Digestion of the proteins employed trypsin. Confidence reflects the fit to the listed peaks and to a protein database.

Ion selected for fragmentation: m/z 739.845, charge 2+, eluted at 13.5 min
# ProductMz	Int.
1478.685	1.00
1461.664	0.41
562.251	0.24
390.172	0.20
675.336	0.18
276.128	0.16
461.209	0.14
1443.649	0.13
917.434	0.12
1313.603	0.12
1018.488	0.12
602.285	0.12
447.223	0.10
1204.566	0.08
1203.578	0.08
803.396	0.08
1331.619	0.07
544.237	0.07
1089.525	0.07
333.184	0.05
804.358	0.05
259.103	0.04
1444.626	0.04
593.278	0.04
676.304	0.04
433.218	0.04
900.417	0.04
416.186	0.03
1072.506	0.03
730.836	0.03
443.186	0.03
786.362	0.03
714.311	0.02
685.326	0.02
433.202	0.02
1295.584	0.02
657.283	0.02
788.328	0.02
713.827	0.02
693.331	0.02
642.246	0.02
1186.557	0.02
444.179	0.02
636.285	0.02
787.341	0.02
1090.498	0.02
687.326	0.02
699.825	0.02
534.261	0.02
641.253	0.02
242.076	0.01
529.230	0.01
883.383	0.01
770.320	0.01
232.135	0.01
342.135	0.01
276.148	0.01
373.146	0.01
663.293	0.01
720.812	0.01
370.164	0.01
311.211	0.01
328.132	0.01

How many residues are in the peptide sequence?
A total of 13 residues.

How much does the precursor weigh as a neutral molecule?
Applying (m/z − 1.00728) × 2 yields 1477.675 Da.

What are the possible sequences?
FQNATNQLDNTGR
Match confidence: very high
Not ruled out: none in contention

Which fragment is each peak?
| m/z | ion |
|---|---|
| 232.135 | y2 |
| 333.184 | y3 |
| 447.223 | y4 |
| 675.336 | y6 |
| 803.396 | y7 |
| 1018.488 | y9 |
| 1089.525 | y10 |
| 1203.578 | y11 |
| 602.285 | y11++ |
| 1331.619 | y12 |
| 276.128 | b2 |
| 390.172 | b3 |
| 461.209 | b4 |
| 562.251 | b5 |
| 676.304 | b6 |
| 804.358 | b7 |
| 917.434 | b8 |
| 544.237 | y5-H2O |
| 1072.506 | y10-NH3 |
| 1186.557 | y11-NH3 |
| 593.278 | y11-H2O++ |
| 1313.603 | y12-H2O |
| 259.103 | b2-NH3 |
| 373.146 | b3-NH3 |
| 444.179 | b4-NH3 |
| 786.362 | b7-H2O |
| 787.341 | b7-NH3 |
| 900.417 | b8-NH3 |
| 433.218 | a4 |
| 534.261 | a5 |
| 730.836 | parent-H2O++ |
| 1478.685 | parent |

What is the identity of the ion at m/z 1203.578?
The ion observed at m/z 1203.578 is y11. It represents the last 11 residues (NATNQLDNTGR), charge 1+.